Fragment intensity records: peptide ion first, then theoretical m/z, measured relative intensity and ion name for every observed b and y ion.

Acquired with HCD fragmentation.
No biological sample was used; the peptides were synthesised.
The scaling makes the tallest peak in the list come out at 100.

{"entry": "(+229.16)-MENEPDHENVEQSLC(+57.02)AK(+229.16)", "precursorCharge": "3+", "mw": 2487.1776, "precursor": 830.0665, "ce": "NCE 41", "peak_mz": [361.211,376.276,447.313,490.253,541.742,604.296,606.264,607.344,663.285,712.819,720.428,733.339,777.341,807.460,935.518,945.419,1064.561,1082.477,1163.629,1211.520,1277.672,1325.563], "abundance": [16,36,26,23,37,27,31,34,30,4,13,64,4,17,9,100,9,4,2,1,2,1], "label": ["b1","y1","y2","b2","b7(2+)","b3","b8(2+)","y3","b9(2+)","b10(2+)","y4","b4","b11(2+)","y5","y6","b6","y7","b7","y8","b8","y9","b9"]}

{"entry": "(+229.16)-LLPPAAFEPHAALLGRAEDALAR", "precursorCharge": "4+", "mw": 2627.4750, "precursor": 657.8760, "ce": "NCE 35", "peak_mz": [175.119,343.254,430.277,456.338,479.757,488.607,520.958,536.299,545.304,553.391,592.841,612.995,628.359,651.874,652.386,660.353,663.878,687.393,692.704,721.481,725.055,732.408,733.742,745.384,779.453,780.934,792.518,795.116,845.455,901.485,918.989,939.586,954.508,990.026,1038.553,1068.629], "abundance": [10,14,24,60,1,21,23,3,4,4,4,2,19,4,2,2,47,4,3,24,8,20,2,4,2,100,42,2,15,2,14,7,8,8,7,18], "label": ["y1","b1","y4","b2","y9(2+)","y14(3+)","y15(3+)","y10(2+)","y5","b3","y11(2+)","y17(3+)","y12(2+)","b10(2+)","b17(3+)","y19(3+)","y13(2+)","b11(2+)","y20(3+)","b5","y21(3+)","y14(2+)","b19(3+)","y7","b13(2+)","y15(2+)","b6","b21(3+)","y16(2+)","y8","y17(2+)","b7","y18(2+)","y19(2+)","y20(2+)","b8"]}

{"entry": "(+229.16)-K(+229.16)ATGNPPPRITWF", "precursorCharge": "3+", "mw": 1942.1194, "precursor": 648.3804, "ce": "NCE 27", "peak_mz": [166.086,294.218,329.736,352.166,380.260,408.771,453.213,458.756,465.792,507.282,514.319,587.428,611.371,689.422,796.488,816.534,819.451,889.528,916.504,930.577,1013.557,1127.600,1184.621], "abundance": [7,7,8,5,19,11,1,4,100,21,16,1,2,1,3,1,3,1,9,10,17,2,3], "label": ["y1","b1(2+)","b2(2+)","y2","b3(2+)","b4(2+)","y3","y7(2+)","b5(2+)","y8(2+)","b6(2+)","b1","b8(2+)","b9(2+)","b11(2+)","b4","y6","b12(2+)","y7","b5","y8","y9","y10"]}

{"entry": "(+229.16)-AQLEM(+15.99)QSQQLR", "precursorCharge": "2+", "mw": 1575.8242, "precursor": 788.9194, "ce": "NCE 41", "peak_mz": [175.119,288.203,301.207,416.262,429.266,542.350,544.320,631.352,671.393,759.411,818.428,906.446,946.487,1033.519,1161.577], "abundance": [71,12,77,9,100,59,19,17,94,22,6,1,3,2,2], "label": ["y1","y2","b1","y3","b2","b3","y4","y5","b4","y6","b5","y7","b6","b7","b8"]}

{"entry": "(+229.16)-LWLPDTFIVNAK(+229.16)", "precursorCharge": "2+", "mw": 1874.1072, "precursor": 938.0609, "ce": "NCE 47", "peak_mz": [343.254,376.276,447.313,529.334,561.356,642.418,660.424,773.508,854.497,955.545], "abundance": [100,14,13,40,10,12,6,1,4,1], "label": ["b1","y1","y2","b2","y3","b3","y4","y5","b5","b6"]}

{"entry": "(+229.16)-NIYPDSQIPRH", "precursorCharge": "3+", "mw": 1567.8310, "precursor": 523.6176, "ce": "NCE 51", "peak_mz": [156.077,205.119,312.178,344.213,409.231,457.297,522.315,620.361,650.373,737.405,832.440,852.432], "abundance": [18,1,2,100,15,51,4,12,1,4,3,1], "label": ["y1","y3(2+)","y2","b1","y3","b2","y4","b3","y5","y6","b5","y7"]}

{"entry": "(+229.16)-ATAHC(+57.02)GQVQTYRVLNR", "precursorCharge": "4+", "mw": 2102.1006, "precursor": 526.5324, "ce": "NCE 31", "peak_mz": [175.119,289.162,305.679,385.694,402.255,410.743,414.205,461.267,473.292,478.234,498.593,501.314,525.296,527.769,534.938,544.279,567.958,574.830,591.798,601.641,605.656,610.351,638.860,642.322,643.670,667.370,747.386,815.915,851.438], "abundance": [8,1,32,15,8,1,5,3,58,11,7,3,10,4,2,15,2,14,2,1,2,18,14,2,4,78,100,3,1], "label": ["y1","y2","b4(2+)","b5(2+)","b2","y6(2+)","b6(2+)","y7(2+)","b3","b7(2+)","y12(3+)","y4","y8(2+)","b8(2+)","b12(3+)","y13(3+)","y14(3+)","y9(2+)","b9(2+)","y15(3+)","b14(3+)","b4","y10(2+)","b10(2+)","b15(3+)","y11(2+)","y12(2+)","y13(2+)","b13(2+)"]}